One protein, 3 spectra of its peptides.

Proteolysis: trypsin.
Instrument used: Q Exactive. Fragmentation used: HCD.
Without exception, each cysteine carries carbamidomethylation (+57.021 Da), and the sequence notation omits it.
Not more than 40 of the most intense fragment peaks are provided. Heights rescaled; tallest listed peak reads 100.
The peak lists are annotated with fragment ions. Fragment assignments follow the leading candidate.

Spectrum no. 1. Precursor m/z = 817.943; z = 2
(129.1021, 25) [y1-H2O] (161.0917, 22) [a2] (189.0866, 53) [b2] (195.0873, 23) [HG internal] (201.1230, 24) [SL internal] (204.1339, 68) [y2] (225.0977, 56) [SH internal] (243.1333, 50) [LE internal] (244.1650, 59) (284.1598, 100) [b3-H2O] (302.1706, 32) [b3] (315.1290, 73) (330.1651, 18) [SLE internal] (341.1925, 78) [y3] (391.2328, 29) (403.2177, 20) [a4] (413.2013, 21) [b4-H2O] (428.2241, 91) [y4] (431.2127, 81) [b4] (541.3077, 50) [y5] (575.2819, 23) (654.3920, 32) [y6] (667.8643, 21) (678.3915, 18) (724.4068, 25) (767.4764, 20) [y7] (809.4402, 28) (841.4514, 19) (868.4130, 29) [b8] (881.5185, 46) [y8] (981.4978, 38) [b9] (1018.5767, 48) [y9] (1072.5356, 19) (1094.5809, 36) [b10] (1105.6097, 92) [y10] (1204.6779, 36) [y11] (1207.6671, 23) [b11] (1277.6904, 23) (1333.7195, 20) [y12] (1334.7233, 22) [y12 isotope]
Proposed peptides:
1. TSLEVSHNLLLSHGK: near certain, 99%

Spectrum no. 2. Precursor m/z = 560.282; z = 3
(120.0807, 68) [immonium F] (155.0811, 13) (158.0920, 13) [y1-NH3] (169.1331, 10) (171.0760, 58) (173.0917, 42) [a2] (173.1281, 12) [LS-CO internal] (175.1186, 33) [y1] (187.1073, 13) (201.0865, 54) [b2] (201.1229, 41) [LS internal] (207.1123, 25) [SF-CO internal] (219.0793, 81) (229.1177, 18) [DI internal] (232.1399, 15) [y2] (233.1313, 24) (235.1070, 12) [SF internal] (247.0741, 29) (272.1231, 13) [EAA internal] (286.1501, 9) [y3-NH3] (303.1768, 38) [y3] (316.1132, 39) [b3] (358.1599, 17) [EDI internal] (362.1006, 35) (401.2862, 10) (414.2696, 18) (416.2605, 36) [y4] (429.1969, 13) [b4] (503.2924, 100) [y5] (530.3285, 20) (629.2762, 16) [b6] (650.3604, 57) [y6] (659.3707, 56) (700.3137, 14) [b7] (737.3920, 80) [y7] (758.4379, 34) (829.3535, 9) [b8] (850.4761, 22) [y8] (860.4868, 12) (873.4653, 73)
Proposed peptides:
1. AEDIEAAELSFSLAGR: near certain, 99%

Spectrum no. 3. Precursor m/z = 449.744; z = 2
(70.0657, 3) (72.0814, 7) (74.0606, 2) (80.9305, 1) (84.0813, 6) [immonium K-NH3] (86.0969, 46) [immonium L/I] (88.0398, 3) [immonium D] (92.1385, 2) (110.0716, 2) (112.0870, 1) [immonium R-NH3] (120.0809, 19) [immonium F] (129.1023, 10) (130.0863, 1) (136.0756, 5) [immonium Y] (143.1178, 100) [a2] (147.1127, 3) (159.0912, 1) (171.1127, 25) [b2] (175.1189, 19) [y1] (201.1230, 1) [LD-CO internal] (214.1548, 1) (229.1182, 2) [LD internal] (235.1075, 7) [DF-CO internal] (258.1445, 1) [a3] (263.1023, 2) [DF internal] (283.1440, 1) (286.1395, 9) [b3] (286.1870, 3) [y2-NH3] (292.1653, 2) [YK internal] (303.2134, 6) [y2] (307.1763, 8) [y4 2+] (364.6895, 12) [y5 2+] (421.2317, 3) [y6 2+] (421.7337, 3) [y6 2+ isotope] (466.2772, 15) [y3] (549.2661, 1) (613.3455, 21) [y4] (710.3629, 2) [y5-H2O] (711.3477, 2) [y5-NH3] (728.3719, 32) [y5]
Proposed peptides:
1. GLDFYKR: near certain, 99%

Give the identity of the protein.
Beta-glucosidase A (bglA, P26208, Acetivibrio thermocellus).

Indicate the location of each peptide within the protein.
GLDFYKR (97-103), TSLEVSHNLLLSHGK (189-203), AEDIEAAELSFSLAGR (233-248).

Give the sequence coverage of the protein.
A total of 38 of 448 residues (8%).